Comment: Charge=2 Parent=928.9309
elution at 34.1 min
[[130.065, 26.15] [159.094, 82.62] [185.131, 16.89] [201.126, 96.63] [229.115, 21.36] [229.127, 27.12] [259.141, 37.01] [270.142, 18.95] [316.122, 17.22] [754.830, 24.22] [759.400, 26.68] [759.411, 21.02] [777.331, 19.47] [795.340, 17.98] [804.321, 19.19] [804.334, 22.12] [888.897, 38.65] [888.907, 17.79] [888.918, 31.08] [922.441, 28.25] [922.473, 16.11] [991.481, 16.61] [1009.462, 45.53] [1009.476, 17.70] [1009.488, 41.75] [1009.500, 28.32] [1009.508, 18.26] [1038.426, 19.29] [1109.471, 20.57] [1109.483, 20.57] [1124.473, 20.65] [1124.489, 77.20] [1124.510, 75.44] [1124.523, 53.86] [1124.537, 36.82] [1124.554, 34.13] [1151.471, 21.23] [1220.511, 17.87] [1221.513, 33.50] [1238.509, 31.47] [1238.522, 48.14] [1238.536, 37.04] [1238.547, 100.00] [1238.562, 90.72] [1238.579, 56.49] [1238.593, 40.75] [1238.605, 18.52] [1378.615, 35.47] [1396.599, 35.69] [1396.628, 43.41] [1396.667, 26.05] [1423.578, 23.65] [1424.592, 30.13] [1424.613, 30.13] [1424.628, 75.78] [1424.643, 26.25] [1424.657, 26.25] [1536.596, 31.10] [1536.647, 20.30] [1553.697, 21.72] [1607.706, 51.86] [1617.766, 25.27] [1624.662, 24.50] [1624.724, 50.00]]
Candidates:
1) DLSSLSRYSDNWEAIT (prob. 99%)
Precursor error: -6.2 ppm
Intensity explained: 27%
Protein's organism: Homo sapiens
Observed mass: 1855.847 Da
Fragment ions: 159.094: immonium W | 201.126: a2 | 229.115: b2 | 759.400: b7 | 922.473: b8 | 991.481: b9-18 | 1009.500: b9 | 1124.523: b10 | 1238.562: b11 | 1424.643: b12 | 1536.647: b13-17 | 1553.697: b13 | 1607.706: b14-17 | 1624.724: b14

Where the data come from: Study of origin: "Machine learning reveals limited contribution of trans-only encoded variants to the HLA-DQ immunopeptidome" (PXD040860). organism=Homo sapiens. Experimental condition: run type: fraction series; strain: IHW09084; material: HLA-homozygous B lymphoblastoid cells; medium: RPMI with 15% fetal bovine serum and sodium pyruvate; extract: HLA-DQ-bound peptides (SPVL3 antibody affinity eluate); fraction: RP-HPLC fraction 23. No protease was added before measurement. Spectra from TripleTOF 5600.